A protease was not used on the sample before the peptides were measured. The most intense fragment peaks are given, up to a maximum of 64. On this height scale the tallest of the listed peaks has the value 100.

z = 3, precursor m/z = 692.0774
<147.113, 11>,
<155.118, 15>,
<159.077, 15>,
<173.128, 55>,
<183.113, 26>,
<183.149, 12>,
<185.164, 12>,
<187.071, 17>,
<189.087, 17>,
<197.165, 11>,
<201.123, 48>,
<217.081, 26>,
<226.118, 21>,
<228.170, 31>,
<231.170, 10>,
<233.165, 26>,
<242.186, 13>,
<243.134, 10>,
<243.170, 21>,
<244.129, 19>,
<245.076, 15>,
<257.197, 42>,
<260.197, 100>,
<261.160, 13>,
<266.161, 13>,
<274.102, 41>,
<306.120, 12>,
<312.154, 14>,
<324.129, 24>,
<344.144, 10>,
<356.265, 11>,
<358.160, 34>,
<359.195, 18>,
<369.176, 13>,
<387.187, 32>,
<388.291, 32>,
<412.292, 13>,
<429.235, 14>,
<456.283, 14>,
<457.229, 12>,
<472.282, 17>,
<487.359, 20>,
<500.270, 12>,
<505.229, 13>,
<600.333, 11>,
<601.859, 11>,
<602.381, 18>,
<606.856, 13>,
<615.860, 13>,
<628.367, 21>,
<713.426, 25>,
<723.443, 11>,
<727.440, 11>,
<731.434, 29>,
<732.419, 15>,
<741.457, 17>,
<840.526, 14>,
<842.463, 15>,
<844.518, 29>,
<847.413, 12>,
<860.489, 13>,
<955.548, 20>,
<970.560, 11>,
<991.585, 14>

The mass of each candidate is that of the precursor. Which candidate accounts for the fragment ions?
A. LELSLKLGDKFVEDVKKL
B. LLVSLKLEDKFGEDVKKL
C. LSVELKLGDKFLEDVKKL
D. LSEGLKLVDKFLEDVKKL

D.

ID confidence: 99%
Peak annotations:
260.197: y2
173.128: a2
201.123: b2
257.197: internal KK
274.102: internal SEG
358.160: internal LED
387.187: b4
388.291: y3
228.170: internal VK
731.434: y6
844.518: y7
217.081: internal SE
233.165: internal FL-CO
183.113: b2-H2O
713.426: y6-H2O
243.170: y2-NH3
628.367: b6
487.359: y4
955.548: b9
244.129: internal DK
359.195: a4
602.381: y5
187.071: internal EG
189.087: internal SE-CO
741.457: b7
159.077: internal EG-CO
245.076: internal ED
840.526: b8
991.585: y8
312.154: b3-H2O
456.283: internal KLVD
505.229: internal FLED
261.160: internal FL
412.292: internal GLKL
615.860: b11^2+
369.176: b4-H2O
606.856: b11-H2O^2+
242.186: y2-H2O
500.270: b5
457.229: internal LEDV
723.443: b7-H2O
356.265: internal VKK
344.144: internal EDV
243.134: internal LE